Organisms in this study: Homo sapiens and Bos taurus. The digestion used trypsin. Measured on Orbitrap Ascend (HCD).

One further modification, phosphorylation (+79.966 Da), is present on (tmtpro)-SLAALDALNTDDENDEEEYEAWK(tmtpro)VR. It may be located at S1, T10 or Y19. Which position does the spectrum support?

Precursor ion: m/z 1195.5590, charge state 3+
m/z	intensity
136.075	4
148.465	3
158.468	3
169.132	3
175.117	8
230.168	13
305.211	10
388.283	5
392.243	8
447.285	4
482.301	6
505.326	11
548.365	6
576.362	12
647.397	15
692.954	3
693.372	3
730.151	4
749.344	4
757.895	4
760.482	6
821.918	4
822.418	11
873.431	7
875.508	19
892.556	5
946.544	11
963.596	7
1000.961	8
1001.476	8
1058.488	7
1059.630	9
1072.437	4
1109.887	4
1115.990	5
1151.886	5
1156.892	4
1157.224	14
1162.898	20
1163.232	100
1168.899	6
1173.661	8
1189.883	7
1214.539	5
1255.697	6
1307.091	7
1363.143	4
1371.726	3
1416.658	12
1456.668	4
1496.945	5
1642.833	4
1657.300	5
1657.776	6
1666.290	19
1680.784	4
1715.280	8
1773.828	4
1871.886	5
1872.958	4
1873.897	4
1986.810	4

The peptide is (tmtpro)-SLAALDALNT(ph)DDENDEEEYEAWK(tmtpro)VR; the site is T10. ion(s): b3 at 576.362, b4 at 647.397 and b6 at 875.508 | fits: T10 | does not fit: S1. Ion(s) y13++ at 1000.961, y14++ at 1058.488 and y7 at 1255.697: match for T10, no match for Y19.

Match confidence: 99%
Fragment assignments: [(136.08, "immonium Y"), (175.12, "y1"), (305.21, "tag ion"), (392.24, "b1"), (482.30, "y5++"), (505.33, "b2"), (548.37, "a3"), (576.36, "b3"), (647.40, "b4"), (760.48, "b5"), (821.92, "y10++"), (875.51, "b6"), (892.56, "y4"), (946.54, "b7"), (963.60, "y5"), (1000.96, "y13++"), (1058.49, "y14++"), (1059.63, "b8"), (1115.99, "y15++"), (1162.90, "prec-H3PO4+++"), (1173.66, "b9"), (1189.88, "prec-NH3+++"), (1214.54, "y17-H3PO4++"), (1255.70, "y7"), (1371.73, "b11-H3PO4"), (1642.83, "y10"), (1871.89, "y12")]